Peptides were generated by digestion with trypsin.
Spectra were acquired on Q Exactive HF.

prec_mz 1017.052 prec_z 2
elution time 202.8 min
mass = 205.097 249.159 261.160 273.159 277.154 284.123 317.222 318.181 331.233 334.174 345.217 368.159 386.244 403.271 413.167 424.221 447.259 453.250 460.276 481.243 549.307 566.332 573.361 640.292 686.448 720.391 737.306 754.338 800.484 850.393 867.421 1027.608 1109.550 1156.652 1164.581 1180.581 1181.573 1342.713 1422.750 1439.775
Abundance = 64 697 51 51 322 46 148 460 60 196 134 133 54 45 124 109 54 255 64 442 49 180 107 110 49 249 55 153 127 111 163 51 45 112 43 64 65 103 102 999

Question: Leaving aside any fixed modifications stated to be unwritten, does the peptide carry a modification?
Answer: No, none.

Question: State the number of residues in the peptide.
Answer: Peptide length = 18 residues.

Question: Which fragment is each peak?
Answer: 1439.775 is y13 | 249.159 is a2 | 318.181 is int(IFG) | 481.243 is b4 | 277.154 is b2 | 453.250 is a4 | 720.391 is y13 2+ | 800.484 is y7 | 413.167 is int(PGEE) | 1156.652 is y10 | 640.292 is int(PGEENL) | 424.221 is b3 | 573.361 is y5 | 1342.713 is y12 | 1422.750 is y13-NH3 | 205.097 is int(FG) | 460.276 is y4 | 331.233 is y3 | 1027.608 is y9 | 261.160 is int(IF) | 686.448 is y6 | 284.123 is int(PGE)

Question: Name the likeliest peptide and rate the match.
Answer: YIFGLPGEENLNILEALK
P(correct): 0.99